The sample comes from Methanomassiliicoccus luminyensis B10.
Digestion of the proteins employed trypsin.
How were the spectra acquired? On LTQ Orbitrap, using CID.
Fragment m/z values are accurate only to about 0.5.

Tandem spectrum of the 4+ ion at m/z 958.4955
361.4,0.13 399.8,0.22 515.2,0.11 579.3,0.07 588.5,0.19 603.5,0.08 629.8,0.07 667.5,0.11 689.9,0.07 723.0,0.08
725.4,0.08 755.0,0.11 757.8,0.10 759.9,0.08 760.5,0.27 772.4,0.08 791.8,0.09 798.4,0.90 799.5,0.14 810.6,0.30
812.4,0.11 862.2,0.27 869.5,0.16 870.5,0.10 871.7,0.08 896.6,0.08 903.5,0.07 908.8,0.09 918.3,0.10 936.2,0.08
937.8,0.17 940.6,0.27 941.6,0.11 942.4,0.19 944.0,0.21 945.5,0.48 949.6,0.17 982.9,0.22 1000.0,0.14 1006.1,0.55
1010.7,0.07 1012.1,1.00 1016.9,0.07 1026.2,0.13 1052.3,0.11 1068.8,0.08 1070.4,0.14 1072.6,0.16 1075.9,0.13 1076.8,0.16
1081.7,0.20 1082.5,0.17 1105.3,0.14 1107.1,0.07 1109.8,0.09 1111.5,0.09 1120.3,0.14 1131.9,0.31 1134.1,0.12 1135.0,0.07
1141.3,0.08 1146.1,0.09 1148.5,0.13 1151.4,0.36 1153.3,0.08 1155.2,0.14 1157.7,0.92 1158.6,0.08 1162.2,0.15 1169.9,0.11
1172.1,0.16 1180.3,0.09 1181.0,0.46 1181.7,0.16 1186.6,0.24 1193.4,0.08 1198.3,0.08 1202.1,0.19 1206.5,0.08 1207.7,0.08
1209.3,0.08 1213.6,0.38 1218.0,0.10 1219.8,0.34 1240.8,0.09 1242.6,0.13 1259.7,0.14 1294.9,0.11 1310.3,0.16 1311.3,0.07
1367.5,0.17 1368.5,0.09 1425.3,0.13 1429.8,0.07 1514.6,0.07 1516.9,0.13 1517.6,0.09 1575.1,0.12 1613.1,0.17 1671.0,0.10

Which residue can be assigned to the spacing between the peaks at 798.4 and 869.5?
With a residue mass of 71.0, alanine (A) matches the gap of 71.1.

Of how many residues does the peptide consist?
36 amino acid residues.

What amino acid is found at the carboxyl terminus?
Arginine, symbol R.

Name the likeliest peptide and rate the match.
GVLIHHYVADEDGITTDVNLVVGTTNNNAPINLSVR
Confidence: 0.99
Competing matches: none in contention

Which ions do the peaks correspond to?
y(3) 361.4, y(7)++ 399.8, y(5) 588.5, b(21)+++ 755.0, b(14)++ 760.5, y(7) 798.4, y(7) M+1 799.5, y(8) 869.5, y(8) M+1 870.5, b(29)+++ 1012.1, b(21)++ 1131.9, b(33)+++ 1157.7, b(22)++ 1181.0, y(23)++ 1213.6, b(35)+++ 1219.8, b(29)++ 1517.6

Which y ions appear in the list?
y3, y5, y7, y8 and y23.